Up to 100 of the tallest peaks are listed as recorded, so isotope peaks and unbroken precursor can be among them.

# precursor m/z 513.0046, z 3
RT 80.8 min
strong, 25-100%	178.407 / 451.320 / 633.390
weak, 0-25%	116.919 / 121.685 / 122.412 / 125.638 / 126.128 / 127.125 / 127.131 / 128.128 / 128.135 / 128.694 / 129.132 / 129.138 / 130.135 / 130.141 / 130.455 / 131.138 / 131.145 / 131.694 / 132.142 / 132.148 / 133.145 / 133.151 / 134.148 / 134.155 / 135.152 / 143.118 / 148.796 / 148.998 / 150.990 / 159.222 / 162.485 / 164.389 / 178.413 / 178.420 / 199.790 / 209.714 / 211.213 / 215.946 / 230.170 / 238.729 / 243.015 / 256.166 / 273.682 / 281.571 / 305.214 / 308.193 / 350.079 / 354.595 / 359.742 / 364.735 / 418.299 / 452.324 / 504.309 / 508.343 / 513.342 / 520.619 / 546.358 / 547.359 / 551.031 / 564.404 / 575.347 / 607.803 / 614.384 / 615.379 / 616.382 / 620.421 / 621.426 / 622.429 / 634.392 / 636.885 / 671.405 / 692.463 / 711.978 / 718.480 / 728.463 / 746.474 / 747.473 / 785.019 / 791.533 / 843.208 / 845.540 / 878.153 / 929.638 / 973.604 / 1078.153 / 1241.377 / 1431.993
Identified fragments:
451.320,y1 +K[TMTpro]
564.404,y2 +L
621.426,y3 +G
692.463,y4 +A
791.533,y5 +V
418.299,b1 +[TMTpro]-L
546.358,b2 +Q
633.390,b3 +S
746.474,b4 +I
845.540,b5 +V
973.604,b7 +AG
615.379,b3-H2O
728.463,b4-H2O
718.480,a4
305.214,tag ion
126.128,tag reporter
127.125,tag reporter
127.131,tag reporter
128.128,tag reporter
128.135,tag reporter
129.132,tag reporter
129.138,tag reporter
130.135,tag reporter
130.141,tag reporter
131.138,tag reporter
131.145,tag reporter
132.142,tag reporter
132.148,tag reporter
133.145,tag reporter
133.151,tag reporter
134.148,tag reporter
134.155,tag reporter
135.152,tag reporter
452.324,y1 isotope
547.359,b2 isotope
616.382,b3-H2O isotope
622.429,y3 isotope
634.392,b3 isotope
747.473,b4 isotope
Sequence: [TMTpro]-LQSIVAGLK[TMTpro] (almost certain)
Modified residues: a TMTpro tag on the N-terminus and a TMTpro tag on K9 | Molecular formula: C58[13C]14H127N13[15N]4O18 | Calculated monoisotopic mass: 1535.9896 Da | Explained intensity: 52% | Organism: Homo sapiens | Precursor neutral mass: 1535.992 Da

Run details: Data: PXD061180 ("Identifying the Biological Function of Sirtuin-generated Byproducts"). The biological material was derived from Homo sapiens. Sample conditions: strain: HCT116; material: cell lysate; extract: soluble fraction after 48-58 °C heat gradient; multiplexed treatments: water control, O-acetyl-ADP-ribose, ADP-ribose, nicotinamide, NAD, AMP (1 mM each). Cleaved with trypsin. The peptide ions were fragmented by HCD; the mass spectrometer was Orbitrap Fusion Lumos.